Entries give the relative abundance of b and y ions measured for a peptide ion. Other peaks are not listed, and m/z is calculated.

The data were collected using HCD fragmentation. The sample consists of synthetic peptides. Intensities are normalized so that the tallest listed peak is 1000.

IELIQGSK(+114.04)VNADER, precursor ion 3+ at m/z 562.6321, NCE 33
175.119  120 "y1"
243.134  1000 "b2"
304.162  680 "y2"
356.218  330 "b3"
419.188  120 "y3"
469.302  30 "b4"
473.241  70 "y7++"
490.226  180 "y4"
516.757  40 "y8++"
545.268  60 "y9++"
604.269  760 "y5"
609.297  100 "y10++"
665.839  120 "y11++"
703.337  500 "y6"
722.381  50 "y12++"
741.414  20 "b7"
786.902  30 "y13++"
945.475  110 "y7"
1032.507  120 "y8"
1089.528  580 "y9"
1217.587  190 "y10"
1330.671  20 "y11"

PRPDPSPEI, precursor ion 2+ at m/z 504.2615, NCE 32
132.102  240 "y1"
254.161  30 "b2"
282.150  20 "b5++"
325.666  30 "b6++"
358.197  360 "y3"
374.193  80 "b7++"
438.714  30 "b8++"
466.241  460 "b4"
563.294  60 "b5"
650.326  1000 "b6"
747.378  10 "b7"
876.421  460 "b8"

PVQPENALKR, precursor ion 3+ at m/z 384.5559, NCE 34
175.119  1000 "y1"
197.128  531 "b2"
303.214  521 "y2"
325.187  796 "b3"
414.240  592 "y7++"
416.298  623 "y3"
422.240  204 "b4"
487.335  694 "y4"
601.378  857 "y5"
730.421  531 "y6"
827.473  969 "y7"

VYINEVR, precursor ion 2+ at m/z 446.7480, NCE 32
175.119  100 "y1"
263.139  180 "b2"
274.187  220 "y2"
403.230  40 "y3"
517.273  430 "y4"
630.357  1000 "y5"
793.420  390 "y6"

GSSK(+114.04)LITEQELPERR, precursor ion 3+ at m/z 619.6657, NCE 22
145.061  40 "b2"
166.114  150 "y2++"
175.119  20 "y1"
279.161  30 "y4++"
331.220  10 "y2"
335.703  60 "y5++"
464.254  70 "y7++"
474.231  90 "b4"
528.775  80 "y8++"
557.315  10 "y4"
579.299  420 "y9++"
587.315  170 "b5"
635.841  860 "y10++"
692.383  1000 "y11++"
700.399  80 "b6"
801.446  20 "b7"
813.452  270 "y12++"
856.968  240 "y13++"
930.489  10 "b8"
1187.590  20 "b10"
1526.770  10 "b13"

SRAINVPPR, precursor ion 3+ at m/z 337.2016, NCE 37
158.092  150 "b3++"
175.119  1000 "y1"
185.116  60 "y3++"
244.140  180 "b2"
272.172  470 "y2"
315.178  260 "b3"
369.224  810 "y3"
428.262  290 "b4"
468.293  50 "y4"
542.305  750 "b5"
582.336  20 "y5"
641.373  20 "b6"

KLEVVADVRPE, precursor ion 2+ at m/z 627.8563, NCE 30
242.186  270 "b2"
245.113  140 "y2"
371.229  200 "b3"
470.297  250 "b4"
500.283  1000 "y4"
505.803  110 "b9++"
569.366  210 "b5"
615.310  120 "y5"
640.403  100 "b6"
686.347  570 "y6"
755.430  430 "b7"
785.415  650 "y7"
884.484  450 "y8"
1013.526  900 "y9"
1126.610  480 "y10"

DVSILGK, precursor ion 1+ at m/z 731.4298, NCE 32
147.113  80 "y1"
204.134  483 "y2"
215.103  391 "b2"
302.135  839 "b3"
317.218  1000 "y3"
415.219  345 "b4"
430.302  241 "y4"
517.334  253 "y5"
528.303  138 "b5"
616.403  92 "y6"

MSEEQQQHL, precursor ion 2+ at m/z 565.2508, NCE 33
219.080  330 "b2"
269.161  670 "y2"
348.122  150 "b3"
397.219  180 "y3"
525.278  280 "y4"
653.337  250 "y5"
733.282  640 "b6"
782.379  570 "y6"
911.422  610 "y7"
998.454  1000 "y8"